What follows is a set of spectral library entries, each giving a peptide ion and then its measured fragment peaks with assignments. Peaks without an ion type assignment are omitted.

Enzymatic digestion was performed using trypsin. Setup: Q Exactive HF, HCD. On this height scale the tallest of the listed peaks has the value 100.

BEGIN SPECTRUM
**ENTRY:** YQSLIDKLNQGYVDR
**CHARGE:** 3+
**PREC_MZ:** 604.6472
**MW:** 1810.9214
pk 136.076 100 (imm. Y)
pk 760.908 41 (y13++)
pk 292.130 31 (b2)
pk 175.119 26 (y1)
pk 851.402 20 (y7)
pk 609.299 18 (y5)
pk 964.488 16 (y8)
pk 660.852 15 (y11++)
pk 275.102 14 (b2-NH3)
pk 1207.607 10 (y10)
pk 816.424 9 (y14-NH3++)
pk 546.790 9 (y9++)
pk 737.357 9 (y6)
pk 379.160 7 (b3)
pk 752.398 7 (y13-NH3++)
pk 717.889 4 (y12++ isotope)
pk 361.151 4 (b3-H2O)
pk 552.275 4 (y4)
pk 389.213 3 (y3)
pk 314.207 3 (internal SLI)
pk 717.387 3 (y12++)
pk 1092.564 3 (y9)
pk 290.147 2 (y2)
END SPECTRUM
Confidence: very high, 99%

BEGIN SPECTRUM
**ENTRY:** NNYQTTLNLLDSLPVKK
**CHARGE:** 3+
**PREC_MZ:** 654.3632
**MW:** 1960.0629
pk 471.328 100 (y4)
pk 786.471 97 (y7)
pk 229.093 78 (b2)
pk 899.564 54 (y8)
pk 136.076 48 (imm. Y)
pk 392.158 40 (b3)
pk 212.067 39 (b2-NH3)
pk 671.439 37 (y6)
pk 129.102 33 (y1-H2O)
pk 1126.685 31 (y10)
pk 721.435 29 (y13++)
pk 228.134 26 (internal LN)
pk 375.130 23 (b3-NH3)
pk 292.128 22 (internal YQ)
pk 147.113 22 (y1)
pk 776.952 21 (y14-NH3++)
pk 1012.636 13 (y9)
pk 325.223 12 (internal PVK)
pk 785.461 12 (y14++)
pk 229.117 12 (internal LD)
pk 275.206 12 (y2)
pk 130.086 11 (y1-NH3)
pk 620.382 10 (y11++)
pk 201.099 9 (a2)
pk 866.988 9 (y15++)
pk 584.408 8 (y5)
pk 200.140 7 (internal LN-CO)
pk 1441.850 7 (y13)
pk 173.128 7 (internal SL-CO)
pk 1239.760 7 (y11)
pk 670.907 7 (y12++)
pk 563.848 7 (y10++)
pk 201.122 7 (internal SL)
pk 298.175 5 (internal SLP)
END SPECTRUM
Confidence: very high, 99%